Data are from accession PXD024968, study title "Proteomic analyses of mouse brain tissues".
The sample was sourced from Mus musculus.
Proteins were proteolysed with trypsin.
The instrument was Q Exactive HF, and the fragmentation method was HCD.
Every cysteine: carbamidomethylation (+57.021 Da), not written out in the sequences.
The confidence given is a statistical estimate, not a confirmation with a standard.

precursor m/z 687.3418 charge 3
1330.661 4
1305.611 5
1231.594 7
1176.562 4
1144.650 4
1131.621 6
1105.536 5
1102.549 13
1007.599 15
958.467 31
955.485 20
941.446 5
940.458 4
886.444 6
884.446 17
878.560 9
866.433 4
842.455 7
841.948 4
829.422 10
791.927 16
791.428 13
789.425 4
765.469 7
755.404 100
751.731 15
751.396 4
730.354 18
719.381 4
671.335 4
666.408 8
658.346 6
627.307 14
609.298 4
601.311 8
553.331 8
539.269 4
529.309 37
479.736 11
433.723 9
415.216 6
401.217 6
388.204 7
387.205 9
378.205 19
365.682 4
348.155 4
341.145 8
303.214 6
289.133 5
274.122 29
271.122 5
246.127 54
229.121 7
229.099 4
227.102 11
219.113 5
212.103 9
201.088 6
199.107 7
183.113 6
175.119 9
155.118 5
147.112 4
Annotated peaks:
147.112,y1
303.214,y2
529.309,y4
658.346,y5
755.404,y6
378.205,y6 2+
884.446,y7
955.485,y8
1102.549,y9
1231.594,y10
1330.661,y11
886.444,y15 2+
289.133,b2
388.204,b3
601.311,b5
730.354,b6
365.682,b6 2+
829.422,b7
415.216,b7 2+
958.467,b8
479.736,b8 2+
1105.536,b9
1176.562,b10
1305.611,b11
866.433,y7-H2O
433.723,y7-H2O 2+
271.122,b2-H2O
940.458,b8-H2O
941.446,b8-NH3
199.107,internal EP-CO
201.088,internal AE
219.113,internal FA
227.102,internal EP
348.155,internal EFA
609.298,internal PEPER
Sequence: CKVNVEVEFAEPEPERK
Probability: 0.99
Mods: only the fixed ones
Formula: C89H142N24O30S
Calculated mass: 2059.0044 Da
Error: -0.4 ppm
Explained intensity: 59%
Bond coverage: 13 of 16
Neutral mass: 2059.004 Da
Order not shown by the fragments: C1-K2, N4-V5, P14-E15